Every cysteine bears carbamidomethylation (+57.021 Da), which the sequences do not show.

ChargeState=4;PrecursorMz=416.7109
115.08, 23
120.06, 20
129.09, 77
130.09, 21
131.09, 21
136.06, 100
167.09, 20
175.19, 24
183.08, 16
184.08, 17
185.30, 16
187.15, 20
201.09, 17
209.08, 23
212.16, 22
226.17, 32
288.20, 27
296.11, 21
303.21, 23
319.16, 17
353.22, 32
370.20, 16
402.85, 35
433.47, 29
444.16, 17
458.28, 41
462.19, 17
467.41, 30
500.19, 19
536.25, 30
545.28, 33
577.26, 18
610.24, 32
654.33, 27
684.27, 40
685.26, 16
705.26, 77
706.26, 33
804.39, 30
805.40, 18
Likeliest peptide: GGNKPNYEVCELRK
How sure: almost certain
Molecular formula: C70H114N22O23S; Calculated monoisotopic mass: 1662.8148 Da; Error: -0.2 ppm; Cleavages seen: 8 of 13; Neutral mass: 1662.814 Da; Order not fixed by the main ion series: N3-K4, P5-Y7, E11-L12, R13-K14
Explained peaks:
mz,ion
115.08,b2
129.09,y1-H2O
136.06,Y immonium
201.09,a3
303.21,y2
353.22,y5++
402.85,y6++
467.41,y7++
536.25,y13+++
545.28,y4
654.33,y10++
705.26,y5
706.26,y5 isotope
804.39,y6
805.40,y6 isotope

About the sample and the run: Sample: Plasmodium berghei anka. Sample details: strain: ANKA. Fragment m/z values are accurate only to about 0.5.